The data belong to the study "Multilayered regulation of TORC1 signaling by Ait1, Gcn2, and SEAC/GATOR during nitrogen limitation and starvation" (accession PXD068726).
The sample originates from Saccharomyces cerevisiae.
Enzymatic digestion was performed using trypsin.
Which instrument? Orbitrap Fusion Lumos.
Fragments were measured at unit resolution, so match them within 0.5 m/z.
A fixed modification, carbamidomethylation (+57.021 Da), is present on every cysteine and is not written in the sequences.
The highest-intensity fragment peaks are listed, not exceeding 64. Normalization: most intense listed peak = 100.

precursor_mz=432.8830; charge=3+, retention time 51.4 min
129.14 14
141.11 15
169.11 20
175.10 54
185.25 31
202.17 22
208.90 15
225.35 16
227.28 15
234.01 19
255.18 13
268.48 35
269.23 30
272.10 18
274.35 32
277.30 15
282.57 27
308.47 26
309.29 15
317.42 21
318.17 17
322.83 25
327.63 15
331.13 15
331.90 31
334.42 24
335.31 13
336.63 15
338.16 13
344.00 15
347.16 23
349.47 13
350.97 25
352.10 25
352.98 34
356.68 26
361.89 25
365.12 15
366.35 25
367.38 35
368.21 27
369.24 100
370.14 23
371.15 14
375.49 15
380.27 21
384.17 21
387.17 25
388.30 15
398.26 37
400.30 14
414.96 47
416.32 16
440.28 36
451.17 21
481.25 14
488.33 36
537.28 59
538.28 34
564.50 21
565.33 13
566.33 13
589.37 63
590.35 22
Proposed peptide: KRT[Phospho]LT[Phospho]PAPPR [near certain, 99%]
Mods: phosphorylation on T3 and phosphorylation on T5; Molecular formula: C50H91N17O19P2; Monoisotopic mass: 1295.6152 Da; Precursor mass error: +9.2 ppm; Backbone bonds with an ion: 5 of 9; Source protein: Na(+)/H(+) antiporter (NHA1, Q99271); Position in protein: 872-881; Taxon: Saccharomyces cerevisiae; Observed mass: 1295.627 Da; Residues the ladder does not order: K1-T5
Ion assignments:
175.10  y1
272.10  y2
369.24  y3
440.28  y4
537.28  y5
269.23  y5^2
367.38  y7-H3PO4^2
481.25  b4-H3PO4
331.90  b5-H3PO4^2
370.14  y3 13C